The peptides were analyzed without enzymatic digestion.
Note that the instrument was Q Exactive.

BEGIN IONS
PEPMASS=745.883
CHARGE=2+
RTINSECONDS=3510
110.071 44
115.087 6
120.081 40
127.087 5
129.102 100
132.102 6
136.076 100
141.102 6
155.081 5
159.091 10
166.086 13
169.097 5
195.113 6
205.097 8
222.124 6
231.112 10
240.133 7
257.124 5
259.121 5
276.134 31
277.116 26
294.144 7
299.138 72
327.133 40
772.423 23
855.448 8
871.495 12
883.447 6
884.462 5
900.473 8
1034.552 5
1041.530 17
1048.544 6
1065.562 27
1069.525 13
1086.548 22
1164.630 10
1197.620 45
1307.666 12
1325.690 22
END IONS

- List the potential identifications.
  1) YYVPRGFWKQF [very strong, 99%]

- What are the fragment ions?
  imm. F: 120.081
imm. Y: 136.076
imm. W: 159.091
y1+: 166.086
internal-GF: 205.097
y2-H2O+: 276.134
y2-NH3+: 277.116
y2+: 294.144
a2+: 299.138
b2+: 327.133
internal-PRGFWK: 772.423
a7+: 855.448
b7+: 883.447
a8+: 1041.530
y8-NH3+: 1048.544
y8+: 1065.562
b8+: 1069.525
y9+: 1164.630
b9+: 1197.620
b10-H2O+: 1307.666